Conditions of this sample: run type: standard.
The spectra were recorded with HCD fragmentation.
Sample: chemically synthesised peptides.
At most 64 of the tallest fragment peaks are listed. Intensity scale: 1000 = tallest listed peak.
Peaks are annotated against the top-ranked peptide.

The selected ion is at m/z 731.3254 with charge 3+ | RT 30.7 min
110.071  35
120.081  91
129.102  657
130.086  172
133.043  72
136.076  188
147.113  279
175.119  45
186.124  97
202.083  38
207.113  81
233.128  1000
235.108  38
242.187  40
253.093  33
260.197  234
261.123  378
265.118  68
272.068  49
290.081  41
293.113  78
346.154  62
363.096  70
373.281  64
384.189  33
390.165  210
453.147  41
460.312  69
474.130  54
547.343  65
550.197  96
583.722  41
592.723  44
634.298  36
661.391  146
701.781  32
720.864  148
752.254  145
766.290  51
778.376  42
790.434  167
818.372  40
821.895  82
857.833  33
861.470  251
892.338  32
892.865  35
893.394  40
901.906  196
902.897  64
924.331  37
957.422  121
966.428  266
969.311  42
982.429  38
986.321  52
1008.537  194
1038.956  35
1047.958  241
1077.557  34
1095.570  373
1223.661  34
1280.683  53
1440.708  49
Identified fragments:
y1 147.113
y2 260.197
y3 373.281
y4 460.312
y5 547.343
y6 661.391
y7 790.434
y8 861.470
y9 1008.537
y10 1095.570
y11 1223.661
y12 1280.683
y13 1440.708
y13(2+) 720.864
y14(2+) 778.376
y15(2+) 821.895
y16(2+) 901.906
y17(2+) 966.428
y18(2+) 1047.958
b2 261.123
b3 390.165
b4 550.197
b6 752.254
b8 969.311
b10(2+) 592.723
b12(2+) 701.781
b13(2+) 766.290
y1-18 129.102
y1-17 130.086
y2-18 242.187
y10-18 1077.557
y16-17(2+) 893.394
y17-18(2+) 957.422
y18-18(2+) 1038.956
b10-18(2+) 583.722
b15-18(2+) 857.833
a2 233.128
int. GK 186.124
int. NS 202.083
int. SF-28 207.113
int. SF 235.108
int. YE-28 265.118
int. EC[Carbamidomethyl]-18 272.068
int. EC[Carbamidomethyl] 290.081
int. YE 293.113
int. C[Carbamidomethyl]GK 346.154
int. C[Carbamidomethyl]SD 363.096
int. YEC[Carbamidomethyl] 453.147
F immonium 120.081
C(cam) immonium 133.043
Y immonium 136.076
Match: PYEC[Carbamidomethyl]SDC[Carbamidomethyl]GKSFAENSSLIK
Probability correct: 99%
Theoretical neutral mass: 2190.9562 Da | Matched intensity: 93% | Bond coverage: 18 of 18